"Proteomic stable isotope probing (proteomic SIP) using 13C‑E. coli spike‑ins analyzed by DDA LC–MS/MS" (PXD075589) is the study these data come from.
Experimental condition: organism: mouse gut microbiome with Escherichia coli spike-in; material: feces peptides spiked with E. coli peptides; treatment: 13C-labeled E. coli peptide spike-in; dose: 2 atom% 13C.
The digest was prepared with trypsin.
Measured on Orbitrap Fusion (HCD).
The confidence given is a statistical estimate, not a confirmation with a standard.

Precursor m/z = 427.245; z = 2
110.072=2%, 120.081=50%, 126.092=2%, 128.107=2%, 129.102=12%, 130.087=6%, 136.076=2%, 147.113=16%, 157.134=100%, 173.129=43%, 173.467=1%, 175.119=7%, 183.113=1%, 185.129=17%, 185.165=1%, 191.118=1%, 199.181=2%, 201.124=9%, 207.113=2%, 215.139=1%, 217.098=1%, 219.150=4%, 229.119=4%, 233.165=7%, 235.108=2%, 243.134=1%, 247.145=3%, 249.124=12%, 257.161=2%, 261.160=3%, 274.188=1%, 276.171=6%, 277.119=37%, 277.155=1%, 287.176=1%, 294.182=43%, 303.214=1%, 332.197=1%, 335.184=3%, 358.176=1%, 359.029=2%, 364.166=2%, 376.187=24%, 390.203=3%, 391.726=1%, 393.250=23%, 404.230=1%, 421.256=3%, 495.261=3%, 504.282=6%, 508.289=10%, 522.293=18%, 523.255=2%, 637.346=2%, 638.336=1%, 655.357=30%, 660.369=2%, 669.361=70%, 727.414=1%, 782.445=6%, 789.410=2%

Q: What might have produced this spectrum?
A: ALFEVFK
Reliability: very high

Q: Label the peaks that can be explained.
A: a2+ 157.134 | y5+ 669.361 | immonium F 120.081 | y2+ 294.182 | int(FE) 277.119 | int(FEV) 376.187 | y3+ 393.250 | y4+ 522.293 | b2+ 185.129 | y1+ 147.113 | y1-H2O+ 129.102 | int(FE-CO) 249.124 | int(EV-CO) 201.124 | int(LF-CO) 233.165 | y2-H2O+ 276.171 | y1-NH3+ 130.087 | y6+ 782.445 | y4-H2O+ 504.282 | int(EV) 229.119 | int(VF-CO) 219.150 | int(LF) 261.160 | int(LFE) 390.203 | int(VF) 247.145 | y5++ 335.184 | int(FEVF) 523.255 | y6++ 391.726 | b3+ 332.197 | y2-NH3+ 277.155 | int(FEV-H2O) 358.176

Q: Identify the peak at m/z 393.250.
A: The identity of the m/z 393.250 peak is y3+: the last 3 residues (VFK), charge 1+.